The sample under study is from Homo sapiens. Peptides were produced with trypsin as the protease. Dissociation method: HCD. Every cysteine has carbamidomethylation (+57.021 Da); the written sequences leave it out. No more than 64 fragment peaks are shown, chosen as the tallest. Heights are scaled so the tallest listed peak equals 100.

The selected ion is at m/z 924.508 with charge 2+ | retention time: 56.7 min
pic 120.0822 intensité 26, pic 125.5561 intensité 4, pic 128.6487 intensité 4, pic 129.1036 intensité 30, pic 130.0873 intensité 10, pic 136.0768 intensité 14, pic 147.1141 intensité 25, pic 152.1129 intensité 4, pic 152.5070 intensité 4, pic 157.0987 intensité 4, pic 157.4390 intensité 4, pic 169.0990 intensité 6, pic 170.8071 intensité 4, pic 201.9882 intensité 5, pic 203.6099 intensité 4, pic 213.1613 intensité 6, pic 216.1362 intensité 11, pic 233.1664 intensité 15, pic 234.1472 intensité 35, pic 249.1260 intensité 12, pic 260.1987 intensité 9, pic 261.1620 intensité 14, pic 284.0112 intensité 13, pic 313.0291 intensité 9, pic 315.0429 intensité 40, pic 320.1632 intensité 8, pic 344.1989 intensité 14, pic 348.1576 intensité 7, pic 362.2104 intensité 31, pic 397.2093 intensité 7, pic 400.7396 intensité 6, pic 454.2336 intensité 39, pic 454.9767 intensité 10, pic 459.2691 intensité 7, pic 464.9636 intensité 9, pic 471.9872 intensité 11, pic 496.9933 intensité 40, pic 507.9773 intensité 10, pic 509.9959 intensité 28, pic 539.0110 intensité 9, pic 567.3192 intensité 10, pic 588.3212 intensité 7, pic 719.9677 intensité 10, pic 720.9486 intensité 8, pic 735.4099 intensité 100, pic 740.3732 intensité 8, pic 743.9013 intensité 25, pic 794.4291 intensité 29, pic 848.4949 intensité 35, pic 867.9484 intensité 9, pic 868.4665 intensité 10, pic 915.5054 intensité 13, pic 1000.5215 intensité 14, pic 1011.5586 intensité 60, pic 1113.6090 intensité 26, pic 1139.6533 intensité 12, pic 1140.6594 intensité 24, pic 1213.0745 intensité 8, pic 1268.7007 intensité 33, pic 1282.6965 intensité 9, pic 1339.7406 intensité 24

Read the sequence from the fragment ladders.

Charge 2+ and m/z 924.508 put the neutral mass of the precursor at 1847.001 Da.

y ions read from the C-terminal end; the starting point is water plus a proton (19.018):
y1 147.1141: +128.0963 = K
y2 234.1472: +87.0331 = S
y3 397.2093: +163.0621 = Y
y4 454.2336: +57.0243 = G
y5 567.3192: +113.0856 = L/I
y7 735.4099: +168.0907 = possibly A + P
y8 848.4949: +113.0850 = L/I
y9 1011.5586: +163.0637 = Y
y10 1139.6533: +128.0947 = K
y11 1268.7007: +129.0474 = E
y12 1339.7406: +71.0399 = A
Remainder from the last y ion to MH+: 508.27 = a gap, left open

For the b series, read from the N-terminus and start from a proton (1.007):
b2 261.1620: +260.1547 = possibly F + L/I
b3 362.2104: +101.0484 = T
b(n) 1000.5215: +638.3111 = a gap, left open
b(n) 1113.6090: +113.0875 = L/I

Given the precursor mass, the b ion at 362.2104 and the y ion at 1339.7406 break bonds that are 147.07 apart: F

Combined: [260.1547 Da]TFAEKYL[168.0907 Da]LGYSK. These steps give only the mass of each gap. L is written for L/I.

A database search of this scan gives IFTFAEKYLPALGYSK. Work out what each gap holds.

Gap 260.1547 -> IF (260.152)
Gap 168.0907 -> PA (168.090)
The whole peptide comes to 1846.987 Da, against 1847.001 measured.

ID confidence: 99%
Peak annotations: y7+ (735.4099), y9+ (1011.5586), y4+ (454.2336), y8+ (848.4949), y2+ (234.1472), y11+ (1268.7007), b3+ (362.2104), y1-H2O+ (129.1036), y14++ (794.4291), immonium F (120.0822), b9+ (1113.6090), y13++ (743.9013), y1+ (147.1141), y12+ (1339.7406), a2+ (233.1664), immonium Y (136.0768), b8+ (1000.5215), b3-H2O+ (344.1989), b2+ (261.1620), precursor-H2O++ (915.5054), internal-FT (249.1260), y10+ (1139.6533), y2-H2O+ (216.1362), y1-NH3+ (130.0873), y5+ (567.3192), internal-TFA (320.1632), internal-FAE (348.1576), y3+ (397.2093), internal-PA (169.0990)